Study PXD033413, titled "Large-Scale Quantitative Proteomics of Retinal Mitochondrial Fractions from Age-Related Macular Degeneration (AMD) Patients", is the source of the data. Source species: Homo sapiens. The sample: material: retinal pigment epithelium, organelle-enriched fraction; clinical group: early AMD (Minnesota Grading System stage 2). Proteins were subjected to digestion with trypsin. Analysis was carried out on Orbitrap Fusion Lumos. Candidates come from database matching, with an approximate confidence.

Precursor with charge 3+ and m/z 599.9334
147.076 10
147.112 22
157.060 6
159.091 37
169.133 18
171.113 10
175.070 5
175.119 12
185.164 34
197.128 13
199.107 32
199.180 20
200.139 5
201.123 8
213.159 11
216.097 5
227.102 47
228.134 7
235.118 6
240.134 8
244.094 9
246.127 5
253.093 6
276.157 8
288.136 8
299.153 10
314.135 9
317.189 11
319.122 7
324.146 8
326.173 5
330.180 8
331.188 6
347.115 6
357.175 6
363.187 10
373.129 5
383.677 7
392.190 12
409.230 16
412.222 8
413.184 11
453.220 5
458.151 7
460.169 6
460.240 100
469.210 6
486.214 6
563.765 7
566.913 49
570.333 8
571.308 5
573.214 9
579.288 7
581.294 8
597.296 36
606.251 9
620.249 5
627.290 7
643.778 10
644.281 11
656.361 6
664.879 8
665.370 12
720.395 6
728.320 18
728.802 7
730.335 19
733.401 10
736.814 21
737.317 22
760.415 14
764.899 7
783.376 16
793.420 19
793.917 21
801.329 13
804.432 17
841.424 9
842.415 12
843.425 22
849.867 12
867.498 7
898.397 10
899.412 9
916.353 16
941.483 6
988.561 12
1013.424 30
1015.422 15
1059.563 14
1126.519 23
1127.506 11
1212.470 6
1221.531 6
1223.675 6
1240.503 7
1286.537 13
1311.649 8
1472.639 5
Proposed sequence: VPEWC[Carbamidomethyl]LDDWHPSEK
Probability correct: 99%
Other possibilities: none
PTMs: carbamidomethylation on C5; Chemical formula: C81H112N20O25S; Calculated mass: 1796.7828 Da; Precursor mass error: -2.5 ppm; Explained intensity: 44%; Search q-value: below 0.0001; Source protein: NADH dehydrogenase [ubiquinone] 1 beta subcomplex subunit 9 (NDUFB9, Q9Y6M9); Position in protein: 99-112; Taxon: Homo sapiens; Observed mass: 1796.778 Da
Fragment annotation:
147.11 → y1
276.16 → y2
363.19 → y3
460.24 → y4
597.30 → y5
299.15 → y5^2
783.38 → y6
392.19 → y6^2
898.40 → y7
1013.42 → y8
1126.52 → y9
563.77 → y9^2
1286.54 → y10
643.78 → y10^2
1472.64 → y11
736.81 → y11^2
801.33 → y12^2
849.87 → y13^2
566.91 → y13^3
197.13 → b2
326.17 → b3
1015.42 → b8
579.29 → y5-H2O
383.68 → y6-NH3^2
169.13 → a2
314.14 → int(PSE)
413.18 → int(PEW)
573.21 → int(PEWC[Carbamidomethyl])
159.09 → Imm-W
644.28 → y10^2 iso1
737.32 → y11^2 iso1